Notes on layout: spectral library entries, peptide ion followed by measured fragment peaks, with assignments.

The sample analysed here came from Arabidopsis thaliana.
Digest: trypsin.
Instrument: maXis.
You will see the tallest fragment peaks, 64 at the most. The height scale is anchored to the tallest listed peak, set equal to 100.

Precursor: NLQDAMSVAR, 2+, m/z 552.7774
200.139 6 [a2];
226.083 3;
227.068 3;
228.130 14;
229.103 4;
242.151 2 [int(LQ)];
244.092 5 [int(QD)];
246.156 8 [y2];
258.143 3 [int(SVA)];
266.151 2;
272.106 3 [int(AMS-H2O)];
272.172 3;
280.130 3;
290.117 2 [int(AMS)];
297.121 3;
298.103 5;
300.140 3;
315.130 8 [int(QDA)];
318.111 3 [int(DAM)];
321.156 3;
322.139 7;
322.188 4;
325.119 3;
328.198 4 [a3];
339.165 5 [b3-NH3];
345.224 11 [y3];
350.134 3;
353.146 6;
355.161 3;
356.192 5 [b3];
357.181 3;
367.162 7;
371.174 3;
387.133 8;
405.143 4 [int(DAMS)];
415.230 5 [y4-NH3];
421.171 2;
429.147 3;
430.208 7 [y8-H2O 2+];
430.701 4 [y8-NH3 2+];
432.256 42 [y4];
437.165 3;
438.201 5;
477.279 3;
486.202 3;
498.166 5;
516.175 4;
545.288 2 [y5-H2O];
546.269 4 [y5-NH3];
563.296 39 [y5];
597.237 3;
599.294 3;
616.314 6;
634.334 93 [y6];
731.338 7;
749.361 100 [y7];
759.340 3;
842.378 5 [b8-NH3];
859.411 12;
860.396 36 [y8-NH3];
877.420 97 [y8];
887.402 5;
983.461 4;
1000.489 35
Certainty: 0.99

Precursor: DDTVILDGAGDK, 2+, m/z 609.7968
231.061 14 [b2];
244.094 4 [int(DGA)];
262.139 5 [y2];
286.105 8;
286.139 3 [int(LDG)];
288.083 4;
296.086 6;
301.115 8 [int(DGAG)];
304.115 7 [a3];
314.098 60 [b3-H2O];
315.146 3;
315.170 4;
319.161 25 [y3];
329.182 4;
332.109 46 [b3];
339.171 5;
350.134 8;
357.178 6 [int(LDGA)];
367.160 4;
369.151 6;
385.172 15;
390.199 10 [y4];
398.131 3;
400.170 3;
403.182 3 [a4];
412.184 4;
413.166 20 [b4-H2O];
416.141 5;
427.182 5;
431.176 9 [b4];
447.219 51 [y5];
458.240 3;
470.262 6;
486.290 4;
487.198 3;
488.237 4;
501.231 3;
511.214 3;
515.259 5;
529.224 4;
544.236 6 [y6-H2O];
562.247 52 [y6];
565.308 3;
579.254 5;
607.317 3;
607.348 7;
613.331 3;
642.310 4;
657.322 6 [y7-H2O];
675.332 78 [y7];
678.325 5;
685.325 3;
708.366 4;
734.366 3;
742.318 3;
752.373 3;
765.348 4;
770.407 6 [y8-H2O];
788.415 100 [y8];
823.395 3;
829.355 7;
860.425 3;
887.486 22 [y9];
989.536 4
Certainty: 0.99

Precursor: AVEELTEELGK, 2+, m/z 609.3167
226.119 19;
231.097 16;
243.129 25;
255.134 10;
259.092 23;
266.148 12;
276.099 20;
284.124 11;
300.153 23 [b3];
310.176 17;
312.115 13;
317.218 30 [y3];
326.169 13 [int(ELT-H2O)];
344.181 13 [int(ELT)];
345.211 18;
351.237 10;
354.168 17 [int(EEL-H2O)];
360.139 36 [int(TEE)];
372.176 12 [int(EEL)];
379.233 16;
408.193 11;
410.183 10;
412.184 14;
421.209 18;
426.224 10;
428.195 27;
428.252 17 [y4-H2O];
437.203 23;
446.260 28 [y4];
455.214 30;
459.137 13;
466.266 13;
468.203 9;
473.226 17 [int(EELT)];
476.218 16;
510.255 11;
514.292 13;
538.285 10;
553.324 10;
557.289 12 [y5-H2O];
564.288 10;
566.245 14;
575.302 44 [y5];
581.296 20;
584.256 19;
622.390 14;
646.359 11;
658.333 12 [y6-H2O];
676.350 100 [y6];
709.424 16;
715.336 12;
731.312 24;
751.396 19;
789.435 71 [y7];
811.380 10;
824.455 29;
828.398 15;
847.343 9;
918.478 37 [y8];
994.359 12;
994.562 11;
1004.502 17;
1042.530 13;
1047.523 59 [y9]
Certainty: 0.99

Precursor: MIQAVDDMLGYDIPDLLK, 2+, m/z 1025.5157
260.197 10 [y2];
330.139 9;
338.168 5;
341.180 5;
343.163 5;
373.190 19 [b3];
400.209 5;
413.190 6;
415.244 9;
426.193 4;
429.210 7;
439.266 5;
443.223 5;
444.227 32 [b4];
515.301 6;
534.252 5;
538.281 6;
540.258 4;
542.288 25;
544.305 7;
573.343 4;
585.361 100 [y5];
599.294 5;
633.320 5;
638.321 5;
650.357 5;
658.317 9 [b6];
695.373 5;
698.448 6 [y6];
699.441 8;
712.389 5;
717.333 4;
720.387 6;
725.280 5;
773.353 13 [b7];
805.346 7;
811.406 6;
813.464 10 [y7];
813.481 25;
825.467 5;
888.432 6;
899.912 5;
903.463 12 [y16 2+];
904.391 13 [b8];
919.461 6;
925.442 5;
933.458 7;
955.452 4;
976.534 13 [y8];
992.506 16;
1017.018 6;
1017.471 17 [b9];
1020.455 9;
1033.557 43 [y9];
1074.492 8 [b10];
1091.580 7;
1141.603 6;
1146.639 34 [y10];
1394.718 6;
1410.640 6;
1466.661 15;
1507.732 36 [y13];
1518.775 12;
1677.842 13 [y15]
Certainty: 0.99